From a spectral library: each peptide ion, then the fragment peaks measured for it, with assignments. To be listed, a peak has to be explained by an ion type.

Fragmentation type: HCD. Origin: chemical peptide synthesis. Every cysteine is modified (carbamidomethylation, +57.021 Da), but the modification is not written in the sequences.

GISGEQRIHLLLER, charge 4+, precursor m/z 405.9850
    110.072|21 = H immonium
    117.066|5 = internal-SG-CO
    143.118|100 = a2+
    145.061|8 = internal-SG
    158.093|2 = y1-NH3+
    171.113|11 = b2+
    175.119|22 = y1+
    199.181|5 = internal-LL-CO
    227.175|4 = internal-LL
    243.133|2 = internal-LE
    251.150|3 = internal-IH
    287.135|4 = y2-NH3+
    304.162|6 = y2+
    393.244|4 = y9+++
    400.220|4 = y3-NH3+
    417.246|30 = y3+
    455.265|8 = y11+++
    471.233|2 = internal-GEQR
    484.276|30 = y12+++
    513.308|2 = y4-NH3+
    516.820|3 = y8-NH3++
    525.333|6 = y8++
    530.331|57 = y4+
    535.311|3 = internal-QRIH
    580.358|2 = y9-H2O++
    580.850|6 = y9-NH3++
    589.362|22 = y9++
    644.878|3 = y10-H2O++
    645.375|4 = y10-NH3++
    653.884|14 = y10++
    673.884|4 = y11-NH3++
    682.395|26 = y11++
    780.476|6 = y6+
    893.557|2 = y7+
Posterior probability: 99%

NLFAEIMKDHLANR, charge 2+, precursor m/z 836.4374
    110.071|16 = H immonium
    120.081|78 = F immonium
    158.092|13 = y1-NH3+
    175.119|57 = y1+
    200.139|100 = a2+
    201.088|18 = internal-AE
    219.112|20 = internal-FA
    228.135|50 = b2+
    251.150|18 = internal-HL
    261.158|16 = internal-LF
    348.155|21 = internal-FAE
    360.200|20 = y3+
    375.202|30 = b3+
    473.276|14 = y4+
    610.343|99 = y5+
    725.369|34 = y6+
    827.427|13 = parent-H2O++
    853.458|25 = y7+
    984.511|43 = y8+
    1097.576|19 = y9+
    1226.634|16 = y10+
    1279.667|11 = y11-H2O+
    1297.669|33 = y11+
    1444.736|14 = y12+
Posterior probability: 99%

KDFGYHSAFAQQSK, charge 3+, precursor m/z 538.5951
    110.071|100 = H immonium
    120.081|28 = F immonium
    129.102|94 = y1-H2O+
    130.086|15 = y1-NH3+
    136.076|22 = Y immonium
    147.113|26 = y1+
    216.134|12 = a2+
    226.119|12 = b2-H2O+
    227.102|19 = b2-NH3+
    234.145|42 = y2+
    244.130|15 = b2+
    320.124|18 = internal-DFG
    344.193|16 = y3-H2O+
    345.177|20 = y3-NH3+
    362.205|23 = y3+
    366.161|17 = b6-NH3++
    374.674|35 = b6++
    409.185|21 = b7-H2O++
    409.681|29 = b7-NH3++
    418.190|31 = b7++
    431.195|11 = b4-NH3+
    444.704|17 = b8-H2O++
    445.198|13 = b8-NH3++
    453.710|13 = b8++
    473.236|17 = y4-NH3+
    490.263|17 = y4+
    493.246|21 = y9-H2O++
    502.252|36 = y9++
    527.249|45 = b9++
    532.591|25 = parent-H2O+++
    532.923|53 = parent-NH3+++
    561.300|49 = y5+
    562.760|16 = b10++
    583.288|10 = a5+
    594.258|15 = b5-NH3+
    611.283|49 = b5+
    626.790|12 = b11++
    676.823|18 = y12-H2O++
    677.325|20 = y12-H2O++ 13C
    685.828|37 = y12++
    708.370|65 = y6+
    734.336|37 = b13++
    743.343|68 = y13++
    748.338|12 = b6+
    779.407|54 = y7+
    848.417|20 = y8-H2O+
    866.437|83 = y8+
    1003.493|16 = y9+
Posterior probability: 99%

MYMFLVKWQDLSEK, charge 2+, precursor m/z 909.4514
    104.053|6 = M immonium
    129.102|13 = y1-H2O+
    130.086|7 = y1-NH3+
    147.113|18 = y1+
    251.121|3 = internal-MF-CO
    258.145|9 = y2-H2O+
    267.116|45 = a2+
    276.156|13 = y2+
    279.116|6 = internal-MF
    295.111|68 = b2+
    363.187|34 = y3+
    392.201|12 = internal-MFL
    426.151|51 = b3+
    442.177|11 = internal-YMF
    476.271|44 = y4+
    491.270|5 = internal-MFLV
    517.269|4 = y8++
    545.225|16 = a4+
    555.267|18 = internal-YMFL
    558.268|5 = internal-KWQD
    573.217|28 = b4+
    591.299|19 = y5+
    623.340|7 = y10++
    658.313|17 = a5+
    686.304|35 = b5+
    696.880|33 = y11++
    702.333|5 = y6-NH3+
    719.360|21 = y6+
    757.376|10 = a6+
    762.399|53 = y12++
    785.372|29 = b6+
    843.930|19 = y13++
    887.421|9 = y7-H2O+
    900.446|21 = parent-H2O++
    900.944|28 = parent-NH3++
    905.435|85 = y7+
    913.465|5 = b7+
    1015.518|5 = y8-H2O+
    1033.530|100 = y8+
    1099.553|16 = b8+
    1114.586|4 = y9-H2O+
    1132.599|80 = y9+
    1227.613|9 = b9+
    1245.682|42 = y10+
    1342.632|22 = b10+
    1392.754|29 = y11+
    1455.719|6 = b11+
    1523.792|17 = y12+
    1671.786|5 = b13+
Posterior probability: 99%